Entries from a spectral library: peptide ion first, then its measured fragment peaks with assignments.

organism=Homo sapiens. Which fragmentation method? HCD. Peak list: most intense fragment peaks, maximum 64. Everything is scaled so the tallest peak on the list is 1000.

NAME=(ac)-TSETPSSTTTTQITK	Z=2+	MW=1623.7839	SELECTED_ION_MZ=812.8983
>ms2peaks
1) 102.054|15 = imm E
2) 116.071|56 = a1
3) 147.112|29 = y1
4) 185.091|65 = PS internal
5) 195.076|55
6) 199.072|14 = SE-18 internal
7) 203.102|93 = a2
8) 213.087|208 = b2-18
9) 217.082|24 = SE internal
10) 231.097|181 = b2
11) 248.160|53 = y2
12) 276.155|23
13) 300.121|14 = SET-18 internal
14) 314.136|24
15) 318.129|43 = SET internal
16) 324.118|71
17) 332.147|34 = a3
18) 342.129|209 = b3-18
19) 356.683|14
20) 360.139|242 = b3
21) 371.153|14
22) 399.149|16
23) 415.185|23
24) 417.163|21
25) 433.192|51 = a4
26) 443.175|73 = b4-18
27) 461.188|173 = b4
28) 489.305|26 = y4
29) 493.844|14
30) 573.813|27 = y11-18(2+)
31) 582.808|316 = y11(2+)
32) 583.318|31
33) 590.359|31 = y5
34) 624.336|26 = y12-18(2+)
35) 633.327|100 = y12(2+)
36) 691.413|29
37) 733.949|14
38) 741.408|24
39) 772.888|15
40) 792.441|62 = y7
41) 794.894|59
42) 803.414|25
43) 803.907|47
44) 804.393|42 = precursor-17(2+)
45) 891.107|16
46) 893.491|59 = y8
47) 917.481|37
48) 980.527|101 = y9
49) 1007.900|14
50) 1067.551|120 = y10
51) 1068.592|26
52) 1146.646|42
53) 1147.621|19
54) 1164.395|72
55) 1164.607|1000 = y11
56) 1172.974|14
57) 1206.636|22
58) 1217.580|18
59) 1247.665|15 = y12-18
60) 1265.652|165 = y12
61) 1293.228|15
62) 1386.064|14
63) 1394.689|54 = y13
64) 1634.179|16
Confidence in the match: 0.99

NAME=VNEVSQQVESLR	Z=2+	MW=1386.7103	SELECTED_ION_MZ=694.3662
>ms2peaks
1) 129.102|29
2) 147.113|11
3) 169.097|44
4) 175.119|83 = y1
5) 183.113|15 = SL-18 internal
6) 186.124|27 = a2
7) 197.093|81 = b2-17
8) 201.124|49 = SL internal
9) 214.119|288 = b2
10) 215.140|30
11) 216.098|59 = SQ internal
12) 226.083|44 = NE-18 internal
13) 229.118|24 = EV internal
14) 243.134|14
15) 244.093|149 = NE internal
16) 273.030|34
17) 286.139|15
18) 288.204|28 = y2
19) 294.951|15
20) 298.140|52
21) 310.176|10
22) 315.166|37 = a3
23) 325.151|28 = b3-18
24) 326.134|107 = b3-17
25) 343.162|598 = b3
26) 375.236|146 = y3
27) 379.200|33
28) 397.210|83
29) 414.235|30 = a4
30) 418.228|33
31) 425.205|41 = b4-17
32) 426.202|12
33) 430.191|13 = NEVS internal
34) 442.233|64 = b4
35) 443.227|34 = VSQQ internal
36) 504.279|169 = y4
37) 529.267|13 = b5
38) 603.349|150 = y5
39) 714.381|28 = y6-17
40) 731.405|195 = y6
41) 747.357|11
42) 761.411|11
43) 785.376|25 = b7
44) 841.442|11
45) 842.445|49 = y7-17
46) 848.411|15
47) 859.463|179 = y7
48) 862.403|13
49) 911.468|14
50) 927.459|41
51) 928.482|44 = y8-18
52) 929.474|72 = y8-17
53) 930.459|13
54) 945.454|10
55) 946.496|1000 = y8
56) 948.491|62
57) 988.470|12
58) 1045.566|329 = y9
59) 1156.612|13
60) 1157.587|15 = y10-17
61) 1174.609|197 = y10
62) 1289.661|11
63) 1299.631|55
64) 1303.406|11
Confidence in the match: 0.99

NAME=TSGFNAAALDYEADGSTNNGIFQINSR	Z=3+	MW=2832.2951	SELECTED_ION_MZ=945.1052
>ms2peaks
1) 120.081|67 = imm F
2) 136.076|58 = imm Y
3) 171.076|27 = b2-18
4) 175.119|101 = y1
5) 228.098|41 = b3-18
6) 251.103|34 = DY-28 internal
7) 262.151|140 = y2
8) 276.135|47 = FQ internal
9) 279.097|27 = DY internal
10) 293.112|39 = YE internal
11) 358.184|25 = y3-18
12) 359.168|73 = y3-17
13) 365.183|53
14) 376.194|609 = y3
15) 408.140|28 = DYE internal
16) 460.181|30
17) 472.247|25 = y4-17
18) 477.208|25
19) 489.213|25 = b5-18
20) 489.278|405 = y4
21) 490.198|39 = b5-17
22) 507.219|41 = b5
23) 531.220|40
24) 543.219|59
25) 560.247|50 = b6-18
26) 561.230|71 = b6-17
27) 578.258|54 = b6
28) 594.205|25
29) 600.316|50 = y5-17
30) 613.273|41
31) 614.261|75
32) 617.337|425 = y5
33) 631.286|75 = b7-18
34) 632.270|87 = b7-17
35) 649.297|69 = b7
36) 684.309|28
37) 685.298|51
38) 702.322|89 = b8-18
39) 703.313|100
40) 720.333|68 = b8
41) 747.376|58 = y6-17
42) 764.406|1000 = y6
43) 798.385|27
44) 815.406|86 = b9-18
45) 816.396|81 = b9-17
46) 833.417|88 = b9
47) 877.494|67 = y7
48) 914.398|28
49) 922.898|67
50) 930.430|26 = b10-18
51) 934.512|252 = y8
52) 935.916|34
53) 948.442|69 = b10
54) 979.424|32
55) 1048.563|100 = y9
56) 1111.503|35 = b11
57) 1145.573|25 = y10-17
58) 1146.579|35 = y10-17+i
59) 1162.604|87 = y10
60) 1222.529|27 = b12-18
61) 1240.545|40 = b12
62) 1263.651|44 = y11
63) 1264.635|29
64) 1362.659|29
Confidence in the match: 0.99

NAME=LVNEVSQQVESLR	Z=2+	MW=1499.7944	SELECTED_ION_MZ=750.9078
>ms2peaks
1) 120.081|16
2) 129.103|15
3) 143.118|17
4) 171.113|20
5) 175.119|107 = y1
6) 185.165|219 = a2
7) 187.108|20 = VS internal
8) 201.124|82 = SL internal
9) 213.160|155 = b2
10) 214.119|53 = VN internal
11) 216.098|73 = SQ internal
12) 226.083|77 = NE-18 internal
13) 244.094|275 = NE internal
14) 272.176|32
15) 286.140|120
16) 288.203|34 = y2
17) 300.169|33
18) 325.151|42 = VNE-18 internal
19) 326.135|20
20) 327.204|124 = b3
21) 343.162|237 = VNE internal
22) 357.177|20 = QVE internal
23) 371.157|14
24) 375.236|146 = y3
25) 397.209|14
26) 425.203|18
27) 428.250|43 = a4
28) 439.220|37 = b4-17
29) 442.228|15 = VNEV internal
30) 456.247|206 = b4
31) 504.279|166 = y4
32) 510.292|19
33) 513.316|37
34) 527.317|43 = a5
35) 538.291|17 = b5-17
36) 555.314|41 = b5
37) 589.366|31
38) 603.348|146 = y5
39) 616.317|14
40) 627.300|23
41) 703.341|16
42) 731.405|140 = y6
43) 761.418|20
44) 762.419|34
45) 825.454|16
46) 842.437|30 = y7-17
47) 859.463|185 = y7
48) 873.443|36
49) 876.467|16
50) 928.500|18
51) 929.473|55 = y8-17
52) 946.496|1000 = y8
53) 947.314|15
54) 974.504|14
55) 1045.565|338 = y9
56) 1099.454|49
57) 1100.448|111
58) 1174.610|116 = y10
59) 1200.678|20
60) 1213.539|16
61) 1271.620|38 = y11-17
62) 1288.654|256 = y11
63) 1328.526|24
64) 1398.691|14
Confidence in the match: 0.99